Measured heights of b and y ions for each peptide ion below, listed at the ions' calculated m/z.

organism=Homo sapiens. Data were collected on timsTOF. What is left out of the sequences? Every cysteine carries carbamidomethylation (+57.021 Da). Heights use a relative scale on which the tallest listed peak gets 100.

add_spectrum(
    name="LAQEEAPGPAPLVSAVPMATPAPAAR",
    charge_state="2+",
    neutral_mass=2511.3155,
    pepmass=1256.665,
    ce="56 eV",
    ions={313.187: (89, "b3"), 582.336: (93, "y6"), 642.309: (70, "b6"), 754.421: (100, "y8"), 796.384: (42, "b8"), 982.514: (42, "y10"), 1239.651: (24, "y13")}
)

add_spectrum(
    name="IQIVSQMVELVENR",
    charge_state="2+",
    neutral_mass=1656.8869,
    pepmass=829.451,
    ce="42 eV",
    ions={355.234: (100, "b3"), 418.204: (74, "y3"), 454.302: (100, "b4"), 517.273: (30, "y4"), 541.334: (76, "b5"), 630.357: (69, "y5"), 759.400: (42, "y6"), 800.433: (81, "b7"), 858.468: (81, "y7"), 989.508: (60, "y8"), 1117.567: (51, "y9"), 1204.599: (44, "y10"), 1240.697: (35, "b11"), 1303.667: (47, "y11")}
)

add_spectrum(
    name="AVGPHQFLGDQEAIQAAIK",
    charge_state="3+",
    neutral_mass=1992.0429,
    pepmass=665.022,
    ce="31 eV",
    ions={331.234: (20, "y3"), 402.271: (21, "y4"), 422.250: (44, "y8²⁺"), 454.243: (21, "b9²⁺"), 486.280: (42, "y9²⁺"), 511.756: (51, "b10²⁺"), 530.330: (47, "y5"), 543.793: (44, "y10²⁺"), 572.304: (21, "y11²⁺"), 575.786: (26, "b11²⁺"), 590.305: (46, "b6"), 640.307: (58, "b12²⁺"), 643.414: (43, "y6"), 675.826: (35, "b13²⁺"), 714.451: (68, "y7"), 737.373: (48, "b7"), 766.409: (47, "y14²⁺"), 831.915: (32, "b16²⁺"), 834.939: (40, "y15²⁺"), 843.493: (100, "y8"), 850.457: (55, "b8"), 883.465: (53, "y16²⁺"), 907.478: (34, "b9"), 911.976: (27, "y17²⁺"), 971.552: (24, "y9"), 1022.505: (20, "b10"), 1143.600: (26, "y11"), 1350.644: (11, "b13")}
)

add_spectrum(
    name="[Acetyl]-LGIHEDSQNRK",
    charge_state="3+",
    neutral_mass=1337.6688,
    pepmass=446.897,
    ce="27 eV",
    ions={303.214: (92, "y2"), 316.677: (97, "y5²⁺"), 417.257: (100, "y3"), 461.717: (82, "b8²⁺"), 507.242: (73, "y8²⁺"), 545.315: (44, "y4"), 563.784: (62, "y9²⁺"), 632.347: (54, "y5"), 747.374: (88, "y6"), 876.417: (65, "y7"), 1013.476: (72, "y8")}
)

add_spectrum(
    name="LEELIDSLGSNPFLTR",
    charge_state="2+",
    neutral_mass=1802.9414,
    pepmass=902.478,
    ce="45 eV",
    ions={372.177: (97, "b3"), 485.261: (53, "b4"), 598.345: (100, "b5"), 633.372: (23, "y5"), 747.415: (42, "y6"), 834.447: (13, "y7"), 891.468: (58, "y8"), 970.509: (44, "b9"), 1004.552: (71, "y9"), 1091.584: (66, "y10"), 1206.611: (33, "y11"), 1319.695: (40, "y12")}
)

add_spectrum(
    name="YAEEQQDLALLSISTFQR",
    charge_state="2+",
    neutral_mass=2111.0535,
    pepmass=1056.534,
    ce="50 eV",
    ions={364.150: (58, "b3"), 450.246: (67, "y3"), 493.193: (100, "b4"), 551.294: (38, "y4"), 621.251: (55, "b5"), 638.326: (42, "y5"), 749.310: (47, "b6"), 751.410: (46, "y6"), 838.442: (70, "y7"), 864.337: (24, "b7"), 951.526: (47, "y8"), 977.421: (33, "b8"), 1064.610: (59, "y9"), 1135.647: (33, "y10"), 1161.542: (40, "b10"), 1363.758: (74, "y12")}
)

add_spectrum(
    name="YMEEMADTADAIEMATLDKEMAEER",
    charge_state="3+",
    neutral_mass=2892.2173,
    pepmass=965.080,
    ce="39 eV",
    ions={295.111: (55, "b2"), 424.154: (78, "b3"), 433.204: (72, "y3"), 553.196: (65, "b4"), 635.282: (62, "y5"), 684.237: (88, "b5"), 755.274: (30, "b6"), 926.427: (34, "y16²⁺"), 961.945: (62, "y17²⁺"), 1007.446: (30, "y8"), 1069.983: (55, "y19²⁺"), 1105.501: (55, "y20²⁺"), 1171.021: (64, "y21²⁺"), 1235.543: (100, "y22²⁺"), 1292.615: (29, "y11"), 1300.064: (49, "y23²⁺")}
)

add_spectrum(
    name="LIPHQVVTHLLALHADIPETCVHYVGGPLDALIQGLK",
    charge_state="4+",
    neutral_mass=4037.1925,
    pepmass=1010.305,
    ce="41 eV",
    ions={461.287: (49, "b4"), 589.346: (42, "b5"), 718.443: (75, "b13²⁺"), 790.943: (80, "y15²⁺"), 822.491: (60, "b15²⁺"), 920.493: (79, "y17²⁺"), 1198.120: (100, "y22²⁺"), 1233.639: (34, "y23²⁺"), 1302.168: (34, "y24²⁺"), 1580.880: (84, "y15")}
)